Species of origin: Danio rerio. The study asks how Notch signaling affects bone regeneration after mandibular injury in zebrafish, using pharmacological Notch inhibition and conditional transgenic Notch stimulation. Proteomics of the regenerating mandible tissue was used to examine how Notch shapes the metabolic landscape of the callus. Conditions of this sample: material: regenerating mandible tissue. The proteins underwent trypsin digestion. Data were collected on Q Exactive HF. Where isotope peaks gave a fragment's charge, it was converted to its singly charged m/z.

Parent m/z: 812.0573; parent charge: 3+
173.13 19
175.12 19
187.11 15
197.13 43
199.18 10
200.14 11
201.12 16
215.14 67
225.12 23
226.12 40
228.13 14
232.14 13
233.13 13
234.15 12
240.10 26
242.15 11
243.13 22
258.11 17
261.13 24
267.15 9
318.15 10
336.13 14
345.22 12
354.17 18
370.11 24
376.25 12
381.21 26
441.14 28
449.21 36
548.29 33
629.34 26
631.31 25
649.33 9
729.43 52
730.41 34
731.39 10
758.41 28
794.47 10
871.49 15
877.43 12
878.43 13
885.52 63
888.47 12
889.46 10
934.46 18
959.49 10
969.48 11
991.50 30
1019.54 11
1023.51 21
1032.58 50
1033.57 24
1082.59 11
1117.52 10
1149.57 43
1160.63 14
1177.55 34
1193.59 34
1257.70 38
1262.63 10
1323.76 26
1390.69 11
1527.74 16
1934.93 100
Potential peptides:
- EIEQPYFHQDEFLTYLFSK [0.99]
Modified residues: none
Molecular formula: C116H160N24O34
Calculated mass: 2433.1529 Da
Precursor error: -1.2 ppm
Explained intensity: 24%
Backbone bonds with an ion: 9 of 18
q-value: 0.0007
Protein's organism: Danio rerio
Measured neutral mass: 2433.150 Da
Order taken from the database: E1-I2, E3-Q4, P5-F7, D10-F12, T14-L16, S18-K19
Annotated peaks: 215.14 a2, 225.12 b2-18, 234.15 y2, 243.13 b2, 354.17 b3-18, 381.21 y3, 758.41 y6, 871.49 y7, 1262.63 y10, 1390.69 y11, 1527.74 y12, 1934.93 y15